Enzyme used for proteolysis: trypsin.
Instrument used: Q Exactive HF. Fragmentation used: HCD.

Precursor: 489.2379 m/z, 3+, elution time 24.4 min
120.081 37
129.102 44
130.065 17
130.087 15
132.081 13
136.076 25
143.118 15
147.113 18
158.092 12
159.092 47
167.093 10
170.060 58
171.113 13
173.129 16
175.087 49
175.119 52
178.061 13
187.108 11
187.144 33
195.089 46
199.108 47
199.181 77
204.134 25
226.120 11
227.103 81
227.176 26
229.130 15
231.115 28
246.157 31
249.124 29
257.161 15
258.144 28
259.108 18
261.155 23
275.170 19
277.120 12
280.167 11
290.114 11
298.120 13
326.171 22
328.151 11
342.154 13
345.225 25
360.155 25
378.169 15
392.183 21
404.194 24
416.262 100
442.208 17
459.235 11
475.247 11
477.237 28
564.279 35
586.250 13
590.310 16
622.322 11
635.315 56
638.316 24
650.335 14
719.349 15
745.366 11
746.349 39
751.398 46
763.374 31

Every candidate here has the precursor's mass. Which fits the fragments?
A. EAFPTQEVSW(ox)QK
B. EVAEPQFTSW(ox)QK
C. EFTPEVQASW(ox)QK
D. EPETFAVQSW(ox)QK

Select C (EFTPEVQASW(ox)QK).

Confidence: fairly high
Explained peaks: 120.081 is imm F | 129.102 is y(1)-18 | 130.087 is y(1)-17 | 147.113 is y(1) | 159.092 is imm W | 249.124 is a(2) | 257.161 is y(2)-18 | 258.144 is y(2)-17 | 259.108 is b(2)-18 | 275.170 is y(2) | 277.120 is b(2) | 326.171 is internal PEV | 328.151 is internal TPE | 360.155 is b(3)-18 | 378.169 is b(3) | 459.235 is y(3)-18 | 477.237 is y(3) | 564.279 is y(4) | 586.250 is b(5)-18 | 635.315 is y(5) | 745.366 is y(6)-18 | 746.349 is y(6)-17 | 763.374 is y(6)